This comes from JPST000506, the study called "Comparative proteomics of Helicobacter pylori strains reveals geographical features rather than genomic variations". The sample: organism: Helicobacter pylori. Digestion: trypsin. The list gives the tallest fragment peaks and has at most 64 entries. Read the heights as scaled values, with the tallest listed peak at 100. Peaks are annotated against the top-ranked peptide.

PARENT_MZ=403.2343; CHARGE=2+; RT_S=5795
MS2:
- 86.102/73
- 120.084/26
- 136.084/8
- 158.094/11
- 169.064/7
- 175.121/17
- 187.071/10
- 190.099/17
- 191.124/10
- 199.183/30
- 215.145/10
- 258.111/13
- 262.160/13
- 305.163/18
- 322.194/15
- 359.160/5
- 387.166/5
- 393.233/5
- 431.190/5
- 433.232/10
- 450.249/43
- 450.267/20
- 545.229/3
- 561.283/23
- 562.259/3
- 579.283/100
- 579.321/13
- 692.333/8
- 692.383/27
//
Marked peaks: 120.084 (immonium F); 158.094 (y1-NH3); 175.121 (y1); 199.183 (a2); 258.111 (int(EGA)); 305.163 (y2-NH3); 322.194 (y2); 393.233 (y3); 433.232 (y4-NH3); 450.249 (y4); 561.283 (y5-H2O); 562.259 (y5-NH3); 579.283 (y5); 692.383 (y6)
Putative peptide: LLEGAFR, 0.99
PTMs: none; Chemical formula: C37H60N10O10; Error: +5.8 ppm; Cleavages seen: 6 of 6; Observed mass: 804.454 Da; Order not fixed by the main ion series: none